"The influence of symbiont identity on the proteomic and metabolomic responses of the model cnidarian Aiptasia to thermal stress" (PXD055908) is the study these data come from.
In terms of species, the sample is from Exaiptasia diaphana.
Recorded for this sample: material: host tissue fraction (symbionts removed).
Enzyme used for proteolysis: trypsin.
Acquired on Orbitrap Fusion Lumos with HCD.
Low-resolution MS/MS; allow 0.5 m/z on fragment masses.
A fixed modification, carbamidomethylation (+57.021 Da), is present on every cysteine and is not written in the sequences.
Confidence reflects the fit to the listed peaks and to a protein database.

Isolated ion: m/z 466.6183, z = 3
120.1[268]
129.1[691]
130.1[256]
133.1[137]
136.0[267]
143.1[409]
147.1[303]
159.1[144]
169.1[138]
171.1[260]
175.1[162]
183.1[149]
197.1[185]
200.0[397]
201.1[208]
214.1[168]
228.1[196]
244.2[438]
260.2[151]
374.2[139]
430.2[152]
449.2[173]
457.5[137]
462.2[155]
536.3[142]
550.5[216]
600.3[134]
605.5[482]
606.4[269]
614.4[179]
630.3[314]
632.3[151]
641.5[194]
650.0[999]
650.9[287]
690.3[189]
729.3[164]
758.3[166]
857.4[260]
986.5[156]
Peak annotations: 129.1 -> y1-H2O+, 143.1 -> a2+, 147.1 -> y1+, 171.1 -> b2+, 244.2 -> y4++, 260.2 -> y2+, 374.2 -> y3+, 550.5 -> y9++, 600.3 -> y5+, 605.5 -> y10-H2O++, 614.4 -> y10++, 650.0 -> y11++, 729.3 -> y6+, 857.4 -> y7+, 986.5 -> y8+
Candidates, best first: {"VAQLEKELLNLK": "confident"}
Bond coverage: 11 of 11 | Protein match: Uncharacterized protein (A0A913WWE5) | Location: 849-860 | Order taken from the database: none